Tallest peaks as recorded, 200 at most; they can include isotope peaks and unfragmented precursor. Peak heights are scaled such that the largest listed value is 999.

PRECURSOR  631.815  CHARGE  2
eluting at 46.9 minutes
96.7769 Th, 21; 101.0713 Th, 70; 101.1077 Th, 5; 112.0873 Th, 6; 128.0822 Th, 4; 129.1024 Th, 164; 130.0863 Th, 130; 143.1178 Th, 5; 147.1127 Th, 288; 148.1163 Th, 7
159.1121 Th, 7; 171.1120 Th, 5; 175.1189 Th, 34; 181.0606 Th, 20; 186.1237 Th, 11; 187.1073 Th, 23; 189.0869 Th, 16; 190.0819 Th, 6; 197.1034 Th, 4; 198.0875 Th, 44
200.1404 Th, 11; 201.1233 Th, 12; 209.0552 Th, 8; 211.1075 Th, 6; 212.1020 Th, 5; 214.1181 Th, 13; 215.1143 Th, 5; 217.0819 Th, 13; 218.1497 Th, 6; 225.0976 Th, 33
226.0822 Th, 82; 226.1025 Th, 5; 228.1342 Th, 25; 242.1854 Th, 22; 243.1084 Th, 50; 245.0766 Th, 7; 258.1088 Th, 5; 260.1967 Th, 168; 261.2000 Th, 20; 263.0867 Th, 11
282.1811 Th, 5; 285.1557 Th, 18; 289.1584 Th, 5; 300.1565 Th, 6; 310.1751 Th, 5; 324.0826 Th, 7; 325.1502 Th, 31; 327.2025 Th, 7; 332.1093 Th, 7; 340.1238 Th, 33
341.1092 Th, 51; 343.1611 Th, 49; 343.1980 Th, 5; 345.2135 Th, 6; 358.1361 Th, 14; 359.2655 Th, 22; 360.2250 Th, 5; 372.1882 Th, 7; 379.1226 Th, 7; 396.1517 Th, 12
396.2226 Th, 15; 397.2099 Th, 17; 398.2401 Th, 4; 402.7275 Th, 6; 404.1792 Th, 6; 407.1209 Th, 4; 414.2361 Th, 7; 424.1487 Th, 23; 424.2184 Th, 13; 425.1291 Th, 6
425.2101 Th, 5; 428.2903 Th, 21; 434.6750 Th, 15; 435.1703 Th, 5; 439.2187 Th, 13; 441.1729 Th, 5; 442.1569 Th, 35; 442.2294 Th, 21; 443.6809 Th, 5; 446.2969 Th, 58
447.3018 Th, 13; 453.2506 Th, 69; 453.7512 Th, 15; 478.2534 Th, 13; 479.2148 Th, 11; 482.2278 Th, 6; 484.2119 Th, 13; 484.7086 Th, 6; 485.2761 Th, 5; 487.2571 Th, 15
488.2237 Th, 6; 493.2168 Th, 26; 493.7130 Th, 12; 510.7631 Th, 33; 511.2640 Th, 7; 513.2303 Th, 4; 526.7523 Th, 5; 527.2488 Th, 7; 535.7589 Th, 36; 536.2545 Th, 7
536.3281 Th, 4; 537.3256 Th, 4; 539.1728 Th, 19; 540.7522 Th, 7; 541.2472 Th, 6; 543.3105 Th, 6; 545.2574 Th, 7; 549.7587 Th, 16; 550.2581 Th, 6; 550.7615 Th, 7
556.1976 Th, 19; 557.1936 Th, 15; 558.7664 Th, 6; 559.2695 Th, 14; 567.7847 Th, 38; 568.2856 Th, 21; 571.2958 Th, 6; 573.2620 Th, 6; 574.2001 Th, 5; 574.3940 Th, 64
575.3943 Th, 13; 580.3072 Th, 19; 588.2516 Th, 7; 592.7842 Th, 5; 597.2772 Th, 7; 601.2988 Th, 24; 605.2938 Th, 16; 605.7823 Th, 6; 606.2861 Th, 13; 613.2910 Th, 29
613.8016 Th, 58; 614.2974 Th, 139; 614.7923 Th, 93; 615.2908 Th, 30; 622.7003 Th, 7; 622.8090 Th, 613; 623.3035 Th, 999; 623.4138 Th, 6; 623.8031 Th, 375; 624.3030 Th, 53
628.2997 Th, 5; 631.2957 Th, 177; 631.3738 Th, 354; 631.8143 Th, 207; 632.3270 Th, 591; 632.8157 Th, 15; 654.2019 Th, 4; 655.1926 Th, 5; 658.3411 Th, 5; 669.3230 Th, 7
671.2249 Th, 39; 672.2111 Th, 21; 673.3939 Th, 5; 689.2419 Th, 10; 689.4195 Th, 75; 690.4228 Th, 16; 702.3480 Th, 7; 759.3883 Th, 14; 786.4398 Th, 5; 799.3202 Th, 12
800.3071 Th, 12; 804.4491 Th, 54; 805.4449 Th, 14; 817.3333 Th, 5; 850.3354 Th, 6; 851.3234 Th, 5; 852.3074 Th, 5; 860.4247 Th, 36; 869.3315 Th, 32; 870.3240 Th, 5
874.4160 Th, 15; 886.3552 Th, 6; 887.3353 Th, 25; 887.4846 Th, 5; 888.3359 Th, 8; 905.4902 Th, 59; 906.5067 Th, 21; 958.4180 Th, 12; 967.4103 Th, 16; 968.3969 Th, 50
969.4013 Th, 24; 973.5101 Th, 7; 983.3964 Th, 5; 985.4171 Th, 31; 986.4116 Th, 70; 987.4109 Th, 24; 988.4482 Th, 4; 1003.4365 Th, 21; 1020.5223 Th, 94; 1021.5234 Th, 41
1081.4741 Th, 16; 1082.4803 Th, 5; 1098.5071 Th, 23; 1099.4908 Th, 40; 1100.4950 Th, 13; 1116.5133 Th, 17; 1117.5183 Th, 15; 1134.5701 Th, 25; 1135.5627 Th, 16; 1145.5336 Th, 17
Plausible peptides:
  QNDTDDKSVIK (0.99)
PTMs: none
Molecular formula: C51H87N15O22
Calculated monoisotopic mass: 1261.6150 Da
Bond coverage: 10 of 10
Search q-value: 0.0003
Observed mass: 1261.615 Da
Order not fixed by the main ion series: none
Matched peaks: a1 101.0713, imm K 101.1077, y1-H2O 129.1024, y1-NH3 130.0863, y1 147.1127, y1 iso1 148.1163, internal SV-CO 159.1121, internal SV 187.1073, internal DT-CO 189.0869, a2 215.1143, internal DT 217.0819, b2-H2O 225.0976, b2-NH3 226.0822, b2-H2O iso1 226.1025, y2-H2O 242.1854, b2 243.1084, y2 260.1967, y2 iso1 261.2000, internal DTD 332.1093, b3-H2O 340.1238, b3-NH3 341.1092, y6++ 345.2135, b3 358.1361, y3 359.2655, y7++ 402.7275, y4-H2O 428.2903, b4-H2O 441.1729, b4-NH3 442.1569, b8-H2O++ 443.6809, y4 446.2969, y4 iso1 447.3018, y8++ 453.2506, y8++ iso1 453.7512, b9-H2O++ 493.2168, y9++ 510.7631, y9++ iso1 511.2640, b10-H2O++ 549.7587, b10-H2O++ iso1 550.2581, b10-H2O++ iso2 550.7615, b5-H2O 556.1976, b10++ 558.7664, y10-NH3++ 559.2695, y10++ 567.7847, y10++ iso1 568.2856, y5 574.3940, y5 iso1 575.3943, parent-H2O++ 622.8090, parent-NH3++ 623.3035, parent-NH3++ iso1 623.8031, parent-NH3++ iso2 624.3030, parent++ 631.8143, b6-H2O 671.2249, b6-NH3 672.2111, b6 689.2419, y6 689.4195, y6 iso1 690.4228, y7-H2O 786.4398, b7-H2O 799.3202, b7-NH3 800.3071, y7 804.4491, b7 817.3333, b8-H2O 886.3552, b8-NH3 887.3353, y8-H2O 887.4846, b8-NH3 iso1 888.3359, y8 905.4902, b9-H2O 985.4171, b9-NH3 986.4116, b9-NH3 iso1 987.4109, b9 1003.4365, y9 1020.5223, y9 iso1 1021.5234, b10-H2O 1098.5071, b10-NH3 1099.4908, b10-NH3 iso1 1100.4950, b10 1116.5133, b10 iso1 1117.5183, y10 1134.5701

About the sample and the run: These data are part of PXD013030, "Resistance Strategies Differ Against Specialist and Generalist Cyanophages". Protease used: trypsin. Precursors were fragmented using HCD; instrument: Q Exactive.